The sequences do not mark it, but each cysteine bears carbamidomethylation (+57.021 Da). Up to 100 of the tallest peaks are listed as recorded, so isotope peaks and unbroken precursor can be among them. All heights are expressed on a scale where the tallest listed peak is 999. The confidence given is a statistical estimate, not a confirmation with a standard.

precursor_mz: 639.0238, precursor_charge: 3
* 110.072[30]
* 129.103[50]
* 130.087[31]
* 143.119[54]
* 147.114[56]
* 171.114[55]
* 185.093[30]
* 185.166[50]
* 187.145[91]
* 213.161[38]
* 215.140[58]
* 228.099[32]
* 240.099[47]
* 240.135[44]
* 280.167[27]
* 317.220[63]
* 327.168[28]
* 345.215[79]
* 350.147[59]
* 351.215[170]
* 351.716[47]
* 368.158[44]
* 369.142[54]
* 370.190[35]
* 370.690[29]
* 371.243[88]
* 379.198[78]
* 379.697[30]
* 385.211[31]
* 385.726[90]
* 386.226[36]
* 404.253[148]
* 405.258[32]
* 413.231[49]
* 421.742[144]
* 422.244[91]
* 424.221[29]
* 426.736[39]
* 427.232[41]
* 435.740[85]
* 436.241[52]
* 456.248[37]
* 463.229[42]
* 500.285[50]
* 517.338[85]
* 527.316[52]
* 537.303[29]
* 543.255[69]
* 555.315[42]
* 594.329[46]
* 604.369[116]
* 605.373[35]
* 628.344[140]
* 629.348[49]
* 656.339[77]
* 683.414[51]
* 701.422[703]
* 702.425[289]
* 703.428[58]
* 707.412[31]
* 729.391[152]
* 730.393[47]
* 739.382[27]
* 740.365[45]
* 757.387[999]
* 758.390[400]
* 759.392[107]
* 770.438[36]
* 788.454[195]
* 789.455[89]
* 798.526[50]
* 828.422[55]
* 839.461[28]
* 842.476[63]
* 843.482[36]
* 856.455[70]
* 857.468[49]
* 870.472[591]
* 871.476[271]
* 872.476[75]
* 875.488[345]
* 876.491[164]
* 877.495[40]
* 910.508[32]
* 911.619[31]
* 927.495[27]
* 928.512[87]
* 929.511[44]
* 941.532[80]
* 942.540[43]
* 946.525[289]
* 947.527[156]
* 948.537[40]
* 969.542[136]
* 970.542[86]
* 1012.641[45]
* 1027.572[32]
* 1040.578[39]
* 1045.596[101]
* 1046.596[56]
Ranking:
1) TLREQEIVASSPSLSGLK | 0.99
Chemical formula: C82H143N23O29 | Calculated mass: 1914.0422 Da | Error: +3.8 ppm | Share of listed intensity explained: 83% | Cleavages seen: 15 of 17 | Protein's organism: Homo sapiens
Fragment matches: y1-18 129.103, y1-17 130.087, internal VA-28 143.119, y1 147.114, internal VA 171.114, internal SP 185.093, internal IV-28 185.166, a2 187.145, internal IV 213.161, b2 215.140, y3 317.220, y7^2+ 351.215, y7^2+ isotope 351.716, b6-18^2+ 370.190, b6-18^2+ isotope 370.690, b3 371.243, b6^2+ 379.198, b6^2+ isotope 379.697, internal SPSL 385.211, y8-18^2+ 385.726, y8-18^2+ isotope 386.226, y4 404.253, y4 isotope 405.258, b7-18^2+ 426.736, b7^2+ 435.740, b7^2+ isotope 436.241, b4 500.285, y5 517.338, internal REQE 543.255, internal PSLSGL 555.315, y6 604.369, y6 isotope 605.373, b5 628.344, b5 isotope 629.348, y7-18 683.414, y7 701.422, y7 isotope 702.425, y7 2nd isotope 703.428, a6 729.391, a6 isotope 730.393, b6-18 739.382, b6-17 740.365, b6 757.387, b6 isotope 758.390, b6 2nd isotope 759.392, y8-18 770.438, y8 788.454, y8 isotope 789.455, a7 842.476, a7 isotope 843.482, b7 870.472, b7 isotope 871.476, b7 2nd isotope 872.476, y9 875.488, y9 isotope 876.491, y9 2nd isotope 877.495, y10-18 928.512, y10-18 isotope 929.511, y10 946.525, y10 isotope 947.527, y10 2nd isotope 948.537, b8 969.542, b8 isotope 970.542, b9 1040.578, y11 1045.596, y11 isotope 1046.596

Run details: Sampled organism(s): Homo sapiens. Enzyme: trypsin. Acquired with HCD fragmentation.